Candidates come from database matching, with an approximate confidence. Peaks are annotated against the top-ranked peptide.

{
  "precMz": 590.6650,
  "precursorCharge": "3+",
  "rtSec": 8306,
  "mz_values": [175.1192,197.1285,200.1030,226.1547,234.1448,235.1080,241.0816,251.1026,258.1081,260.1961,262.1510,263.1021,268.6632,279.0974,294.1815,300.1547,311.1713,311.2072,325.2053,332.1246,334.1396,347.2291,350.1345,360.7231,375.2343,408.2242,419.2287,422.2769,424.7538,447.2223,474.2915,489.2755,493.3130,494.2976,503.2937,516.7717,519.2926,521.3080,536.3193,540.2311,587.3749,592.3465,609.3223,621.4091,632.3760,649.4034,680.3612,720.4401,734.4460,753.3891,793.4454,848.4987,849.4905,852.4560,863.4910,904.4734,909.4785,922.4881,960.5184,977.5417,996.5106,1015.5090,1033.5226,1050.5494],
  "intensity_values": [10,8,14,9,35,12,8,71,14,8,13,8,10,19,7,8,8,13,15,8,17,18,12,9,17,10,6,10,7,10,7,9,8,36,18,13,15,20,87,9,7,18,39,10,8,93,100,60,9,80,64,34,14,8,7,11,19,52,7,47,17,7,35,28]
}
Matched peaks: PV internal (197.1285); AQ internal (200.1030); b2+ (226.1547); y2+ (234.1448); DF-CO internal (235.1080); QE internal (258.1081); DF internal (263.1021); b5++ (268.6632); PPV internal (294.1815); LAD internal (300.1547); PVN internal (311.1713); b6++ (325.2053); ADF internal (334.1396); y3+ (347.2291); b7++ (360.7231); PPVN internal (408.2242); b4+ (422.2769); b8++ (424.7538); LADF internal (447.2223); b9++ (489.2755); y4+ (494.2976); y9-H2O++ (516.7717); b5-NH3+ (519.2926); PPVNI internal (521.3080); b5+ (536.3193); PPVNIA internal (592.3465); y5+ (609.3223); a6+ (621.4091); b6-NH3+ (632.3760); b6+ (649.4034); y6+ (680.3612); b7+ (720.4401); y7+ (793.4454); b8+ (848.4987); y8-H2O+ (904.4734); y8+ (922.4881); b9-NH3+ (960.5184); b9+ (977.5417); y9-NH3+ (1033.5226); y9+ (1050.5494)
Top candidate: KPPVNIAQELADFLSK
Reliability: high, 99%
Modifications: none | Molecular formula: C81H132N20O24 | Monoisotopic mass: 1768.9723 Da | Precursor error: +0.5 ppm | Explained intensity: 72% | Backbone bonds with an ion: 12 of 15 | From protein: Arginine--tRNA ligase (argS, O67068) | Organism: Aquifex aeolicus | Precursor neutral mass: 1768.973 Da | Order not fixed by the main ion series: K1-P2, P3-V4, S15-K16

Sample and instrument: Sample: Aquifex aeolicus. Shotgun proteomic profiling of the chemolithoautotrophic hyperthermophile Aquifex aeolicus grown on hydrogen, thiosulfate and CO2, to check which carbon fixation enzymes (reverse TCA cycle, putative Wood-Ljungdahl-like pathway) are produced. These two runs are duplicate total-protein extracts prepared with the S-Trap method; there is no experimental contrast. Recorded for this sample: strain: VF5; material: cells; medium: SME mineral medium with thiosulfate under H2/CO2; time: late exponential phase; extract: total protein extract (5% SDS), S-Trap digestion. For digestion, trypsin was used. Peptides were fragmented with HCD and the spectra were recorded on Q Exactive.